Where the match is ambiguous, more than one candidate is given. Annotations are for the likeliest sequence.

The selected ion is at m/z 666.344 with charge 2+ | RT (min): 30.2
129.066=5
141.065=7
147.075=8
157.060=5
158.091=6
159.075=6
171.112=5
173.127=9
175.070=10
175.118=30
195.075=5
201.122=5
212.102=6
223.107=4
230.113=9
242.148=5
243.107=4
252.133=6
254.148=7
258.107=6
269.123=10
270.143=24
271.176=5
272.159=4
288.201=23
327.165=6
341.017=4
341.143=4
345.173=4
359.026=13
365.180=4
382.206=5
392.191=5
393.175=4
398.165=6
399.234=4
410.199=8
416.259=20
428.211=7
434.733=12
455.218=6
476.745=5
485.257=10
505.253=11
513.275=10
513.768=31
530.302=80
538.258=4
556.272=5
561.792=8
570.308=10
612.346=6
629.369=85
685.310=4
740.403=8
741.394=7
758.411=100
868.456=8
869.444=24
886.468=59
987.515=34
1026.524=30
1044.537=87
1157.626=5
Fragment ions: 175.118 y1 +R | 288.201 y2 +L | 416.259 y3 +Q | 530.302 y4 +N | 629.369 y5 +V | 758.411 y6 +E | 886.468 y7 +Q | 987.515 y8 +T | 1044.537 y9 +G | 1157.626 y10 +L | 175.070 b2 +SS | 345.173 b4 +LG | 158.091 y1-NH3 | 271.176 y2-NH3 | 399.234 y3-NH3 | 513.275 y4-NH3 | 612.346 y5-NH3 | 740.403 y6-H2O | 868.456 y7-H2O | 869.444 y7-NH3 | 434.733 y7-H2O^2 | 485.257 y8-H2O^2 | 1026.524 y9-H2O | 513.768 y9-H2O^2 | 570.308 y10-H2O^2 | 157.060 b2-H2O | 270.143 b3-H2O | 327.165 b4-H2O | 428.211 b5-H2O | 556.272 b6-H2O | 685.310 b7-H2O | 147.075 a2 | 141.065 internal-GT-H2O | 159.075 internal-GT | 171.112 internal-LG | 173.127 internal-SL-CO | 201.122 internal-SL | 212.102 internal-TQ-H2O | 230.113 internal-TQ | 242.148 internal-QL | 243.107 internal-NQ | 254.148 internal-LGT-H2O | 258.107 internal-QE | 272.159 internal-LGT
Interpretation: SSLGTQEVNQLR 99%
Modified residues: none
Calculated mass: 1330.6841 Da
Intensity explained: 87%
Protein match: Sorting nexin-32 (SNX32, Q86XE0)
Organism: Homo sapiens
Residues the ladder does not order: none

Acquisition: The sample originates from Homo sapiens. Fragment ions were generated by HCD.